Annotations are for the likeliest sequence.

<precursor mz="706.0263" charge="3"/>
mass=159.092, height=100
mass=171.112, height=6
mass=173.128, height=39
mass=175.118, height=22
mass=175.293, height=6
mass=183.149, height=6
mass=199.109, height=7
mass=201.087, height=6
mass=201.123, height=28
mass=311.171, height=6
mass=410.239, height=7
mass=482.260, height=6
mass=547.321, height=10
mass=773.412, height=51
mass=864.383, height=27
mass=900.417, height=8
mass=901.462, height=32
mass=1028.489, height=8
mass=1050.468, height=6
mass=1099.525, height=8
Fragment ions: 175.118: y1; 547.321: y5; 773.412: y7; 901.462: y9; 201.123: b2; 482.260: b5-H2O; 173.128: a2; 171.112: int VA; 201.087: int AE; 159.092: immonium W
Ranked matches:
1) TVEVATVAEEWGAPEASTIR (very likely, 90%)
Chemical formula: C92H146N24O33
Monoisotopic mass: 2115.0484 Da
Bonds covered: 5 of 19
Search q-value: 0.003
Stretches of unproven order: T1-V2, E3-W11, G12-A13, P14-E15, A16-I19
Apparently also in the isolation window: NPVVYYESDWGSEEWTR, charge 3, m/z 706.31; its peaks: 311.171: b3; 410.239: b4; 864.383: y7; 1050.468: y8

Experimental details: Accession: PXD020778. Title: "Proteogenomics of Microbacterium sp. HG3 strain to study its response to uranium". Sampled organism(s): Microbacterium sp. Sample details: strain: HG3. The digest was prepared with trypsin. The experiment used Q Exactive HF as its mass spectrometer.